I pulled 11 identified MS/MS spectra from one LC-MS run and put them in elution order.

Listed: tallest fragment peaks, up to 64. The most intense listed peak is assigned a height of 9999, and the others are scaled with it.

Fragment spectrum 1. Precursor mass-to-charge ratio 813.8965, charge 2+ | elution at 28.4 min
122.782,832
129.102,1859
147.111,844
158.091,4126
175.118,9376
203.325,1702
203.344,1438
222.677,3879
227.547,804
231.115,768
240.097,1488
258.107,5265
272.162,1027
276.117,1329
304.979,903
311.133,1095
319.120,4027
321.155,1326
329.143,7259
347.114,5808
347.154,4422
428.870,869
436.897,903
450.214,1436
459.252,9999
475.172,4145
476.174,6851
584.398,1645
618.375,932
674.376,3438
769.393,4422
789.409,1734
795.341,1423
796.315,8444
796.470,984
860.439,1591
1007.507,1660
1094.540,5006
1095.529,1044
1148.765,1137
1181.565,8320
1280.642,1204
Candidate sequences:
#1 SSTAVSSFAN(+0.98)SKPGSAK: near certain, 98%
Intensity explained: 43%
Precursor neutral mass: 1625.778 Da
Annotation: 459.252 y5, 1181.565 y12, 329.143 b4-H2O, 258.107 b3-H2O, 1094.540 y11, 347.154 b4, 674.376 y7, 129.102 y1-H2O, 789.409 y8, 1007.507 y10, 860.439 y9, 276.117 b3, 1280.642 y13, 147.111 y1

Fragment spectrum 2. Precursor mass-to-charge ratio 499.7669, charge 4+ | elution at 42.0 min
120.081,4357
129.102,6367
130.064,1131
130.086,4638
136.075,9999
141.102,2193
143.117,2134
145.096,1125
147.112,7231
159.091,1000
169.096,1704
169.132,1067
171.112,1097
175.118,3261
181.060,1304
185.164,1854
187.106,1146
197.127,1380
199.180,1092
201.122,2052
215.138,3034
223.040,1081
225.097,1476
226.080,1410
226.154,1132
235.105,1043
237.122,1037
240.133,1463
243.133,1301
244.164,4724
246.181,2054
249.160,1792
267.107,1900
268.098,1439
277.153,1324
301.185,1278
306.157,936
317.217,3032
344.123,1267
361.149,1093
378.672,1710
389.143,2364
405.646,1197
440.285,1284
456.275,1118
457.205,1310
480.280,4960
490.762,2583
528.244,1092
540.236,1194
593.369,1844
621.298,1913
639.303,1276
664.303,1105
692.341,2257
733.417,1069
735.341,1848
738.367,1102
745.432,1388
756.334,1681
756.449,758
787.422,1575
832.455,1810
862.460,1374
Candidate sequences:
#1 DISHSVVSPAAVSPAHPVPK isolated at M+1: very likely, 90%
Intensity explained: 29%
Precursor neutral mass: 1995.038 Da (M+1 peak)
Annotation: 147.112 y1, 129.102 y1-H2O, 244.164 y2, 130.086 y1-NH3, 201.122 a2, 621.298 b6-H2O, 832.455 y8, 240.133 PAA internal, 745.432 y7, 440.285 y4, 639.303 b6, 540.236 b5, 226.154 y2-H2O, 738.367 b7

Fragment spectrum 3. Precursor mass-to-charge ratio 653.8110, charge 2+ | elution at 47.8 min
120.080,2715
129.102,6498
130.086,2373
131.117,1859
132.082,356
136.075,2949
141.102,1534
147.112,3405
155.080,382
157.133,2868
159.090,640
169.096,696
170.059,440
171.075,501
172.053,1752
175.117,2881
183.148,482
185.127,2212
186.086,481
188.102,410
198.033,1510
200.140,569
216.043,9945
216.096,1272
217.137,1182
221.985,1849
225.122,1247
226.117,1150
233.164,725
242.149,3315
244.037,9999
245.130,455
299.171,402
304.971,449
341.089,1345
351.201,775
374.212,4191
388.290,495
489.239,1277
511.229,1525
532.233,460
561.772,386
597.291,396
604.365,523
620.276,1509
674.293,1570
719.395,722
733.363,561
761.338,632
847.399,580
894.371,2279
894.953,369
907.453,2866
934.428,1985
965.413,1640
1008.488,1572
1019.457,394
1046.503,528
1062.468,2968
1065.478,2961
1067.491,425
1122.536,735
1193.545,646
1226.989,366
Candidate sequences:
#1 IQMSNLMN(+0.98)QAR: near certain, 98%
Intensity explained: 20%
Precursor neutral mass: 1305.607 Da
Annotation: 374.212 y3, 242.149 b2, 1065.478 y9, 175.117 y1, 934.428 y8, 620.276 y5, 489.239 y4, 225.122 b2-NH3, 1193.545 y10, 847.399 y7, 733.363 y6

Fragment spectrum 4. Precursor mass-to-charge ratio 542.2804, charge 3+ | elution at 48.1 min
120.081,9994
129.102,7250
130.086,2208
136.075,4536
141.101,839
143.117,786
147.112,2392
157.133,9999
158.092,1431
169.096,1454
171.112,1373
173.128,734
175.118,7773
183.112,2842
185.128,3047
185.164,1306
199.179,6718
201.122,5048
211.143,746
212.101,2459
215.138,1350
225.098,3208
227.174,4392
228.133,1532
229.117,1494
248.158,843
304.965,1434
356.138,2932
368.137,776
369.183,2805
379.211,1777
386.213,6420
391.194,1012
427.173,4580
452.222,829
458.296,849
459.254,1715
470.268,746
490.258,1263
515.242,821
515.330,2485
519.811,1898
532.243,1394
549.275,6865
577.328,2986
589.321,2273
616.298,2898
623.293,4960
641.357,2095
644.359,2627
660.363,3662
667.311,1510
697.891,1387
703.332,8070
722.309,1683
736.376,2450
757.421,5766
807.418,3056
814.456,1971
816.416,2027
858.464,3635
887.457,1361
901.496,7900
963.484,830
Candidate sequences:
#1 SHMAPVLALSTEPNR isolated at M+2: near certain, 99%
Intensity explained: 28%
Precursor neutral mass: 1623.819 Da (M+2 peak)
Annotation: 703.332 y6, 175.118 y1, 386.213 y3, 623.293 b6, 427.173 b4, 225.098 b2, 807.418 b8, 356.138 b3, 616.298 y5, 369.183 y3-NH3, 736.376 b7, 816.416 y7, 158.092 y1-NH3, 887.457 y8

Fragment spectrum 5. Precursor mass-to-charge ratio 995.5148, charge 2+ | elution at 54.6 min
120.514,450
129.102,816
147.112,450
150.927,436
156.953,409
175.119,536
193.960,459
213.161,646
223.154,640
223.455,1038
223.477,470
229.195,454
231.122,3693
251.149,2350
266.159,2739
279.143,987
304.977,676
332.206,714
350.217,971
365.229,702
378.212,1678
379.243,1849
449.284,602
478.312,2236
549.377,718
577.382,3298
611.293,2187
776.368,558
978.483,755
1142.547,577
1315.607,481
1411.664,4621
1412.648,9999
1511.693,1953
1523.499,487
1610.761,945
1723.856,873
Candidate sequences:
#1 KHLVVPGDTITTDTGFMR isolated at M+2: very likely, 90%
Intensity explained: 37%
Precursor neutral mass: 1989.015 Da (M+2 peak)
Annotation: 1411.664 y13, 577.382 b5, 266.159 b2, 478.312 b4, 611.293 y5, 379.243 b3, 350.217 HLV internal, 449.284 HLVV internal, 1142.547 y10, 175.119 y1

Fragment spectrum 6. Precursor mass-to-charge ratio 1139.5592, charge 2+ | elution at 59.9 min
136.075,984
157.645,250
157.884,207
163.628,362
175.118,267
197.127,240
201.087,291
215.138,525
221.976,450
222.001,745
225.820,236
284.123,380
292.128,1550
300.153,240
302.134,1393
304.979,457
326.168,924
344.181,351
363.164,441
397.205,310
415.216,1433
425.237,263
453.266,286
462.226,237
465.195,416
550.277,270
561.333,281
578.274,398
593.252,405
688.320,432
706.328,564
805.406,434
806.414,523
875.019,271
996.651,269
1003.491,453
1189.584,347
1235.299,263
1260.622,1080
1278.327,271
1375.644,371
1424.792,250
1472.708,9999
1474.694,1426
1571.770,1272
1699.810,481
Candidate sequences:
#1 LTEAYQVPDASVSSMHTALTR isolated at M+1: near certain, 99%
Intensity explained: 79%
Precursor neutral mass: 2277.104 Da (M+1 peak)
Annotation: 1472.708 y14, 292.128 YQ internal, 415.216 b4, 302.134 TEA internal, 1571.770 y15, 1260.622 y12, 136.075 immonium Y, 326.168 b3-H2O, 706.328 b6, 215.138 b2, 806.414 b7 iso1, 1699.810 y16, 1003.491 y9, 363.164 AYQ internal, 805.406 b7, 688.320 b6-H2O, 465.195 TEAY internal, 578.274 b5, 284.123 PDA internal, 1375.644 y13, 344.181 b3, 1189.584 y11, 397.205 b4-H2O, 201.087 EA internal, 561.333 y5, 175.118 y1, 197.127 b2-H2O

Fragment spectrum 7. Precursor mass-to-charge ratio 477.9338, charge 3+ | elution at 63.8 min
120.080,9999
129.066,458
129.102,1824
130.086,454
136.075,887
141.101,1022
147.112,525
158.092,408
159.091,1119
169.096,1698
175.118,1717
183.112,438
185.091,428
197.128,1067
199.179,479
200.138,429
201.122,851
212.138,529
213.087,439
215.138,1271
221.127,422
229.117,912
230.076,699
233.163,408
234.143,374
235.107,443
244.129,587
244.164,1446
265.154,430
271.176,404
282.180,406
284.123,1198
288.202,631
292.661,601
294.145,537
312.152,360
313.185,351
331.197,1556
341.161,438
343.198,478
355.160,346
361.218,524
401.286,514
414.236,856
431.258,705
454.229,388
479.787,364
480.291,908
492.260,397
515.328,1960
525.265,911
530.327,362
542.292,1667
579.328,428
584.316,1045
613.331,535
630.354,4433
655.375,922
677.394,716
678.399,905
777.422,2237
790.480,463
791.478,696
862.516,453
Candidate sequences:
#1 KDVAQIFN(+0.98)NILR: near certain, 98%
Intensity explained: 48%
Precursor neutral mass: 1430.780 Da
Annotation: 120.080 immonium F, 630.354 y5, 777.422 y6, 515.328 y4, 175.118 y1, 542.292 b5, 655.375 b6, 525.265 b5-NH3, 414.236 b4, 230.076 N(+0.98)N internal, 288.202 y2, 244.129 b2, 613.331 y5-NH3, 401.286 y3, 343.198 b3, 158.092 y1-NH3, 271.176 y2-NH3, 313.185 AQI internal

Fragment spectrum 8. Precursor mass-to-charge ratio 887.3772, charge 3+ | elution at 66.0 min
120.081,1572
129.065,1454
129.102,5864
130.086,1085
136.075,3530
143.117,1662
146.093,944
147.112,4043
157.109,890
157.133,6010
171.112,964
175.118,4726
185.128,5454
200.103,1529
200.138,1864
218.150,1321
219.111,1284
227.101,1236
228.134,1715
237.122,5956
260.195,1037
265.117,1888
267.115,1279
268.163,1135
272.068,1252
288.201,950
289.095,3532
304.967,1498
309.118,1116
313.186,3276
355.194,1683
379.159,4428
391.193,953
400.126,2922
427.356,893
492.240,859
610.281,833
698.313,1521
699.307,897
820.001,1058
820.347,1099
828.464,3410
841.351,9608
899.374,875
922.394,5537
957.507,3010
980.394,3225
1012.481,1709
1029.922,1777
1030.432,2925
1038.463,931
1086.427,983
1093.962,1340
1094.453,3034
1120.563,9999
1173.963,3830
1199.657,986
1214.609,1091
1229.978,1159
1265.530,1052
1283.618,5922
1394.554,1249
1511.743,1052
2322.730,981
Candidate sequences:
#1 LAQC(+57.02)QVYDMRPEMDSHGMFGMR isolated at M+1: very likely, 90%
Intensity explained: 38%
Precursor neutral mass: 2659.110 Da (M+1 peak)
Annotation: 841.351 y14²⁺, 157.133 a2, 922.394 y8, 185.128 b2, 175.118 y1, 1173.963 y19²⁺, 136.075 immonium Y, 313.186 b3, 980.394 y16²⁺, 1030.432 y17²⁺ iso1, 1029.922 y17²⁺, 120.081 immonium F, 698.313 y6, 1093.962 y18²⁺, 1394.554 y12, 391.193 QVY internal, 157.109 y1-H2O

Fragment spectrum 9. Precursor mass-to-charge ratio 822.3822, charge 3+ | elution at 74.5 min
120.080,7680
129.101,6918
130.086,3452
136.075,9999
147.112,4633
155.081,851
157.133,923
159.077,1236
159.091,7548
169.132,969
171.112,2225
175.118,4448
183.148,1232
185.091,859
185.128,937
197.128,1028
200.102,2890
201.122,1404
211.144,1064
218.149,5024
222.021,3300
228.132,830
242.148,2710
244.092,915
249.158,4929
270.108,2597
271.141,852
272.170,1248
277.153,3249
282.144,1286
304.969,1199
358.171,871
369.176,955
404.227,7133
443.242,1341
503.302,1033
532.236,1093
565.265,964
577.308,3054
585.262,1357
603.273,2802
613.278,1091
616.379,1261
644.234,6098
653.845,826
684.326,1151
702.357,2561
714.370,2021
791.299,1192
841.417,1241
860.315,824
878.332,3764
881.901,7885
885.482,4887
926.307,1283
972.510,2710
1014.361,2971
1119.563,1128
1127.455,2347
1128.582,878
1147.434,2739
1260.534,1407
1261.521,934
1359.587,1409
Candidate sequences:
#1 ASSSAQAVPPSSC(+57.02)DFSPGDLVWAK isolated at M+1: near certain, 99%
Intensity explained: 59%
Precursor neutral mass: 2464.125 Da (M+1 peak)
Annotation: 881.901 y16²⁺, 120.080 immonium F, 159.091 immonium W, 404.227 y3, 129.101 y1-H2O, 644.234 PPSSC(+57.02)D internal, 218.149 y2, 885.482 y8, 147.112 y1, 130.086 y1-NH3, 200.102 AQ internal, 603.273 b7, 972.510 y9, 270.108 PGD internal, 171.112 AV internal, 714.370 y6-NH3, 201.122 y2-NH3, 585.262 b7-H2O, 443.242 y8²⁺, 282.144 PPS internal, 616.379 y5, 159.077 b2, 684.326 b8-H2O, 1119.563 y10, 532.236 b6, 503.302 y4, 197.128 VP internal, 169.132 VP-CO internal, 369.176 PPSS internal, 358.171 SAQA internal, 185.091 PS internal, 271.141 AQA internal, 155.081 PG internal

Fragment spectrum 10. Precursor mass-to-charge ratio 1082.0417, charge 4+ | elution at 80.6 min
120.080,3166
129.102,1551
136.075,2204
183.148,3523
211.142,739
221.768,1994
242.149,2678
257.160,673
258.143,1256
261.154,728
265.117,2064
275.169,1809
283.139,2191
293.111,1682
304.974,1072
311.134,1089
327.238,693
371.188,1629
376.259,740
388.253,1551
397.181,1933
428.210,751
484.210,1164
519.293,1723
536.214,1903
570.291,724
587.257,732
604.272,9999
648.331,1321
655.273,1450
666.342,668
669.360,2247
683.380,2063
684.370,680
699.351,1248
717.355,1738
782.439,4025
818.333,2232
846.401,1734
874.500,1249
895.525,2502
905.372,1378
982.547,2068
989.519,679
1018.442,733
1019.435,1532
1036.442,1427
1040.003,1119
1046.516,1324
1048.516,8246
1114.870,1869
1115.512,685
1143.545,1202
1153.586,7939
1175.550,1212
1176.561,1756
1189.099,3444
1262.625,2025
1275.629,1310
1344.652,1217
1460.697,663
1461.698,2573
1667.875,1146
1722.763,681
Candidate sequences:
#1 LAGLEQAVLSPGQNSGNYFAPIPSEDHAENKVDILEMLQK isolated at M+2: very likely, 85%
Intensity explained: 58%
Precursor neutral mass: 4324.138 Da (M+2 peak)
Annotation: 1048.516 y18²⁺, 1153.586 y20²⁺, 782.439 b8, 183.148 PI-CO internal, 1189.099 y21²⁺, 120.080 immonium F, 242.149 b3, 895.525 b9, 136.075 immonium Y, 283.139 PGQ internal, 982.547 b10, 683.380 b7, 1262.625 y22²⁺, 397.181 PGQN internal, 275.169 y2, 519.293 y4, 371.188 LEQ internal, 129.102 y1-H2O, 388.253 y3, 648.331 y5, 258.143 y2-NH3, 874.500 y7, 699.351 y18³⁺, 1143.545 y31³⁺, 484.210 PGQNS internal, 1667.875 y14, 1040.003 y18-NH3²⁺, 311.134 YF internal, 428.210 GLEQ internal, 211.142 PI internal, 989.519 y8, 257.160 y2-H2O, 666.342 b7-NH3

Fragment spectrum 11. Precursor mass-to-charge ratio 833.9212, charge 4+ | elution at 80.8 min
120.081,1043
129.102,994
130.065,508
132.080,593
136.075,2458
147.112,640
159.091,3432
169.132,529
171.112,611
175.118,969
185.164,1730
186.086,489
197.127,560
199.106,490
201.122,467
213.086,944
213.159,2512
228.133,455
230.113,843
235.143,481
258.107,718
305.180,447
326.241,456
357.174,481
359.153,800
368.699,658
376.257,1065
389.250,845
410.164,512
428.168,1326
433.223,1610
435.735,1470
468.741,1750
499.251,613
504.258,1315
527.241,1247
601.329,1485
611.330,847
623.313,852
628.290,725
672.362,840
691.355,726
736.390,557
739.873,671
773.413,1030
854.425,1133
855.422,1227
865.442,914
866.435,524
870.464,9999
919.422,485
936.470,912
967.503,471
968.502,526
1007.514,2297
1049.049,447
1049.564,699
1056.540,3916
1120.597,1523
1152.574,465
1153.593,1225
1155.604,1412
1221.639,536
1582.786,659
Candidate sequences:
#1 HSTPSLLEAALTQEVATPDSQVWPTAPDITR isolated at M+1: near certain, 99%
Intensity explained: 66%
Precursor neutral mass: 3331.656 Da (M+1 peak)
Annotation: 870.464 y8, 1056.540 y9, 159.091 immonium W, 1007.514 b10, 468.741 b9²⁺, 433.223 b8²⁺, 1120.597 b11, 601.329 y5, 435.735 y8²⁺, 1155.604 y10, 504.258 b10²⁺, 527.241 PDSQV internal, 773.413 y7, 175.118 y1, 213.086 PD internal, 865.442 b8, 936.470 b9, 623.313 b6, 611.330 b12²⁺, 389.250 y3, 230.113 TQ internal, 672.362 y6, 359.153 TQE internal, 258.107 QE internal, 739.873 b14²⁺, 1582.786 y14, 368.699 b7²⁺, 171.112 VA internal, 736.390 b7, 1221.639 b12, 866.435 b17-H2O²⁺, 199.106 TP internal, 357.174 QEV internal, 201.122 SL internal, 228.133 QV internal

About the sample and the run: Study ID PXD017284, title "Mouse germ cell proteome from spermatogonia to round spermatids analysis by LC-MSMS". Sample from Mus musculus. Proteomic profiling of mouse male germ cells isolated at nine sub-stages of spermatogenesis, from spermatogonia through meiosis to round spermatids. Each sample's peptides were split into five high-pH fractions and each fraction was analysed three times. The sample: material: male germ cells; fraction: fraction 3. Protein cleavage by trypsin. Instrument used: Q Exactive HF. Fragmentation used: HCD.